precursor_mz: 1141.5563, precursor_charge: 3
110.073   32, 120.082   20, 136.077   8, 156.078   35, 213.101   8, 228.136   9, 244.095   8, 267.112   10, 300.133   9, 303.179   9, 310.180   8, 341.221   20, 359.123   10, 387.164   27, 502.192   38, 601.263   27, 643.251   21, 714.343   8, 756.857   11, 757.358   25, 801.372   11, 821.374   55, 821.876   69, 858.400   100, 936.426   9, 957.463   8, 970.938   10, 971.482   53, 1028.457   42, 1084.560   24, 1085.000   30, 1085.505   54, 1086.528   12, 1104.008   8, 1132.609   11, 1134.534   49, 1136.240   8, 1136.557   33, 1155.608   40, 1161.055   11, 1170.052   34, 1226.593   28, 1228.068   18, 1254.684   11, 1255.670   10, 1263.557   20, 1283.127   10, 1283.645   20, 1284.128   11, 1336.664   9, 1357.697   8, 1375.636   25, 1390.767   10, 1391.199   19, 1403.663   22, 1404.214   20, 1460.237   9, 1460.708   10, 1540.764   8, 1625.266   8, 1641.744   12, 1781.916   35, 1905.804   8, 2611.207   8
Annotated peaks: 156.078: y(1); 213.101: y(2); 300.133: y(3); 387.164: y(4); 502.192: y(5); 601.263: y(6); 714.343: y(7); 801.372: y(8); 858.400: y(9); 971.482: y(10); 1084.560: y(11); 1155.608: y(12); 1254.684: y(13); 1781.916: y(18); 244.095: b(2); 359.123: b(3); 643.251: b(5); 1375.636: b(13); 756.857: b(14)^2+; 1641.744: b(15); 821.374: b(15)^2+; 970.938: b(18)^2+; 1028.457: b(19)^2+; 1085.000: b(20)^2+; 1134.534: b(21)^2+; 1170.052: b(22)^2+; 1226.593: b(23)^2+; 1283.127: b(24)^2+; 1161.055: b(22)-18^2+; 1625.266: b(32)-18^2+; 228.136: int GGI; 267.112: int HE; 341.221: int GGIL; 110.073: immonium H; 120.082: immonium F; 821.876: b(15)^2+ iso1; 1085.505: b(20)^2+ iso1
Likeliest peptide: DQDFHSGTFGGILHEPMADLVALLGSLVDSSGH
P(correct): 0.99
Could also be: none found
Mods: none; Molecular formula: C150H228N40O50S; Monoisotopic mass: 3421.6249 Da; Precursor mass error: +6.5 ppm; Bond coverage: 21 of 32; Source protein: Beta-Ala-His dipeptidase (CNDP1, Q96KN2); Location: 257-289; Residues the ladder does not order: D1-Q2, F4-H5, S6-L13, P16-A18

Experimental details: In terms of species, the sample is from Homo sapiens. Acquired with HCD fragmentation.